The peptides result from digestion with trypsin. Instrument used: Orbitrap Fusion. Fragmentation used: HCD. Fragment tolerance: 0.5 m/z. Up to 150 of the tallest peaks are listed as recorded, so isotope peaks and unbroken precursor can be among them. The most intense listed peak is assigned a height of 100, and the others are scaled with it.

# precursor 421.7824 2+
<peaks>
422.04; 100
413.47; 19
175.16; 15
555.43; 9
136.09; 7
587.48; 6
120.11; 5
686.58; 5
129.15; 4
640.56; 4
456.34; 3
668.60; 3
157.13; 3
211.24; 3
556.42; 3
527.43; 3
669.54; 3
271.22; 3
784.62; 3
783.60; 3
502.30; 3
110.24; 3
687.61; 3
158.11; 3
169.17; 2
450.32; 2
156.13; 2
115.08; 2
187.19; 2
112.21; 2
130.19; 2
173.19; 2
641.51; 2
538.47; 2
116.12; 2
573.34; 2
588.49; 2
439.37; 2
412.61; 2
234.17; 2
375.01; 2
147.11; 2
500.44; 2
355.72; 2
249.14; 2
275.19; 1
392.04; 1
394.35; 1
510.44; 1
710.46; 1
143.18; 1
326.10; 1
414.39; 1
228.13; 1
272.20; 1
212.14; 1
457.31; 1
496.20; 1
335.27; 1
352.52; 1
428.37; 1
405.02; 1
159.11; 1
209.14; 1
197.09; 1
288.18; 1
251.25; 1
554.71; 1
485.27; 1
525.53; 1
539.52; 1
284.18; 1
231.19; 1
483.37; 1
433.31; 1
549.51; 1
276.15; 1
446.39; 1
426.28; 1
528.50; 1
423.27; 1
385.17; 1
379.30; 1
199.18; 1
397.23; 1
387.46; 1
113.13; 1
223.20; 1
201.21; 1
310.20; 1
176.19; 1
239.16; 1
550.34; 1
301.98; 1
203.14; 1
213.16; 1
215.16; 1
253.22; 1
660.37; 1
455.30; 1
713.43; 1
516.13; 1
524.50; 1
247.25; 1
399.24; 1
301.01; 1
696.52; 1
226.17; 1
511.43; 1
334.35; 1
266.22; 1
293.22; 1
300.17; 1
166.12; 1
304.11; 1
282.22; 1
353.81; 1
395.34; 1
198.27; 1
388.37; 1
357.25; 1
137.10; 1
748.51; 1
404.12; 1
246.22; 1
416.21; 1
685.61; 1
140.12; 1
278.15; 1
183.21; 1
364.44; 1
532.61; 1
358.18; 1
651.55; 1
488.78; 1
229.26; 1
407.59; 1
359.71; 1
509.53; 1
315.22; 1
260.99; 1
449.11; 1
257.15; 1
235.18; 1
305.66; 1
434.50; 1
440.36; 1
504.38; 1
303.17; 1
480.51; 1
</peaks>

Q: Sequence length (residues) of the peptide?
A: Residues: 7.

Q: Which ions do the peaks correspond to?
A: 175.16 y1 +R | 288.18 y2 +L | 500.44 y4 +LV | 587.48 y5 +S | 686.58 y6 +V | 456.34 b4 | 555.43 b5 +V | 668.60 b6 +L | 157.13 y1-H2O | 271.22 y2-NH3 | 439.37 b4-NH3 | 538.47 b5-NH3 | 129.15 a1 | 527.43 a5 | 640.56 a6 | 440.36 b4-NH3 M+1 | 457.31 b4 M+1 | 556.42 b5 M+1 | 588.49 y5 M+1 | 687.61 y6 M+1

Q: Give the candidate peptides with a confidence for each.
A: RVSLVLR, 0.99

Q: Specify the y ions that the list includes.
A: y1, y2, y4, y5 and y6.

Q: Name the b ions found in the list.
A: b4, b5 and b6.

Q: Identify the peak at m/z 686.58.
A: m/z 686.58 is labelled y6, which refers to the last 6 residues (VSLVLR), charge 1+.